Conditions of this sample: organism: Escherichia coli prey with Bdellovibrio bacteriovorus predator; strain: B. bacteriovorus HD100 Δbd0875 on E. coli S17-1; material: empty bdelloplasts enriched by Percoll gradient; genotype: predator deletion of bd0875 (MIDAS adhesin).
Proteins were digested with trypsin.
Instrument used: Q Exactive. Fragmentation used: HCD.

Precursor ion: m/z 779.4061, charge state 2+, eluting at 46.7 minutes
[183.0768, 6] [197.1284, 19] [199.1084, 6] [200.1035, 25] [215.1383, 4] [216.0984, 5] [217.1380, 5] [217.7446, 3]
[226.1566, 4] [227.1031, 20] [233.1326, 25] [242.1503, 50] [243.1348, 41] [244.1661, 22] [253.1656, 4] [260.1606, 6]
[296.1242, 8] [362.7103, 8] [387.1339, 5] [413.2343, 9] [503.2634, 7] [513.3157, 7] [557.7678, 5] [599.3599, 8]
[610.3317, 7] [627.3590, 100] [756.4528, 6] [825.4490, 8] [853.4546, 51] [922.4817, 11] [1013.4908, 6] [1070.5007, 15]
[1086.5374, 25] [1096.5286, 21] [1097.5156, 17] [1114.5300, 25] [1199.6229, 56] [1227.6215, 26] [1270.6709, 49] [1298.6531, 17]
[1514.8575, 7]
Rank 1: LRGSVNPEC[Carbamidomethyl]TLAQL
Estimated probability: 0.99
Mods: carbamidomethylation on C9
Cleavages seen: 8 of 13
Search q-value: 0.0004
Cleavage: one end was not made by the enzyme
Order not shown by the fragments: L1-V5, Q13-L14
Annotated peaks: 260.1606 -> y(2), 513.3157 -> b(5), 627.3590 -> b(6), 362.7103 -> b(7)²⁺, 853.4546 -> b(8), 1013.4908 -> b(9), 1114.5300 -> b(10), 557.7678 -> b(10)²⁺, 1227.6215 -> b(11), 1298.6531 -> b(12), 242.1503 -> y(2)-H2O, 243.1348 -> y(2)-NH3, 253.1656 -> b(2)-NH3, 610.3317 -> b(6)-NH3, 1096.5286 -> b(10)-H2O, 1097.5156 -> b(10)-NH3, 599.3599 -> a(6), 1086.5374 -> a(10), 1199.6229 -> a(11), 197.1284 -> TL-H2O internal, 199.1084 -> PE-CO internal, 200.1035 -> AQ internal, 215.1383 -> TL internal, 227.1031 -> PE internal, 387.1339 -> PEC[Carbamidomethyl] internal